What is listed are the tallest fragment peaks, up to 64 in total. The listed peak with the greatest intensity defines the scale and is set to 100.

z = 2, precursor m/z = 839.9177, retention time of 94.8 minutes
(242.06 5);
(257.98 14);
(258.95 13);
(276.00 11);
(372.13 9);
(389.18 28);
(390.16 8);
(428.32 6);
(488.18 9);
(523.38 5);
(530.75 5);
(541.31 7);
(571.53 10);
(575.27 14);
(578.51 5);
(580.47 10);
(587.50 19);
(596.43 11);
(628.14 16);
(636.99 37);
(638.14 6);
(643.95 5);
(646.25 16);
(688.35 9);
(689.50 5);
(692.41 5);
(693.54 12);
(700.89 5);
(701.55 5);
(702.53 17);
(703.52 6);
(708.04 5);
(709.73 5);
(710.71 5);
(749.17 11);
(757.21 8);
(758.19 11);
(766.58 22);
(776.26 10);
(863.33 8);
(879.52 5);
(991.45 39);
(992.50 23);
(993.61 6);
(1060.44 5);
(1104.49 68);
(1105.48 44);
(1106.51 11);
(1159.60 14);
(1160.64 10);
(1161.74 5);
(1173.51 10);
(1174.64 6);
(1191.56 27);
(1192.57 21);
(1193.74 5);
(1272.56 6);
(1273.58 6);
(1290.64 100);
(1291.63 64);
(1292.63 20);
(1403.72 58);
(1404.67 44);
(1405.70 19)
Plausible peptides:
  LEFDRDSQLSVLQE (0.99)
Mods: none | Chemical formula: C72H115N19O27 | Explained intensity: 63% | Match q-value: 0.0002 | From protein: RNA polymerase II degradation factor 1 (def1, O43024) | Protein's organism: Schizosaccharomyces pombe | Neutral mass: 1677.821 Da | Order not fixed by the main ion series: L1-F3, D4-D6
Ions assigned: b11 = 1290.64, b9 = 1104.49, b11 iso1 = 1291.63, b12 = 1403.72, b9 iso1 = 1105.48, b12 iso1 = 1404.67, b8 = 991.45, y3 = 389.18, b10 = 1191.56, b8 iso1 = 992.50, b13++ = 766.58, b10 iso1 = 1192.57, b12++ = 702.53, y5 = 575.27, b10++ = 596.43, y2 = 276.00, b6 = 776.26, b10-H2O = 1173.51, y4 = 488.18, y6 = 688.35, y3-NH3 or b3-H2O = 372.13, b3 = 390.16, b7 = 863.33

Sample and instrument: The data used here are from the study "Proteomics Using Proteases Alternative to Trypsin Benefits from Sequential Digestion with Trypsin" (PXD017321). Sample organism: Schizosaccharomyces pombe OY26. Recorded for this sample: strain: oy26; material: whole cell lysate; extract: in-gel digest with GluC. Proteins were proteolysed with Glu-C. MS/MS on LTQ Orbitrap Elite, fragmentation by CID. The fragment scans are low resolution (about ±0.5 m/z).